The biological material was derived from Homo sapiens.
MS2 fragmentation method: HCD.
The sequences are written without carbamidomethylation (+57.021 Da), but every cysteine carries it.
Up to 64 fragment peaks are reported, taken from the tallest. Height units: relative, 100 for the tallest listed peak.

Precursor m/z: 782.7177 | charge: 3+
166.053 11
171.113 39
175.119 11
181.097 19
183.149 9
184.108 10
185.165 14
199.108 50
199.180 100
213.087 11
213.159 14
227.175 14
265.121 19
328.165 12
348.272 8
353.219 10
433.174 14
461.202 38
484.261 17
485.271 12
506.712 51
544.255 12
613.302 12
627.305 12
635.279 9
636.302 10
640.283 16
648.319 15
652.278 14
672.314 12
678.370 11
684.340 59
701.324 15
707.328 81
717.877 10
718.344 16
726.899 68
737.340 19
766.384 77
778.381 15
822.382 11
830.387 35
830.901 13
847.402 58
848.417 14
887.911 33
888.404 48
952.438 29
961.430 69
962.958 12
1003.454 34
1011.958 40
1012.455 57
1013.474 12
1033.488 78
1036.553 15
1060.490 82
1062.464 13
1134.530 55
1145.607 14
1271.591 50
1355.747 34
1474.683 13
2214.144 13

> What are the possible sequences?
LIPTFDSVAMHTWYAETHAR [very strong]

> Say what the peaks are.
{"int(VA)": 171.11, "y1": 175.12, "int(PT-H2O)": 181.10, "int(PT)": 199.11, "a2": 199.18, "b2": 227.18, "int(PTFD)": 461.20, "y4": 484.26, "y5": 613.30, "y10 2+": 636.30, "b12-H2O 2+": 648.32, "y6": 684.34, "y18 3+": 707.33, "y12 2+": 737.34, "y14 2+": 830.39, "y7": 847.40, "y15 2+": 887.91, "y15 2+ isotope": 888.40, "y16-H2O 2+": 952.44, "y16 2+": 961.43, "y17-NH3 2+": 1003.45, "y17 2+": 1011.96, "y17 2+ isotope": 1012.46, "y8": 1033.49, "y18 2+": 1060.49, "y9": 1134.53, "y10": 1271.59}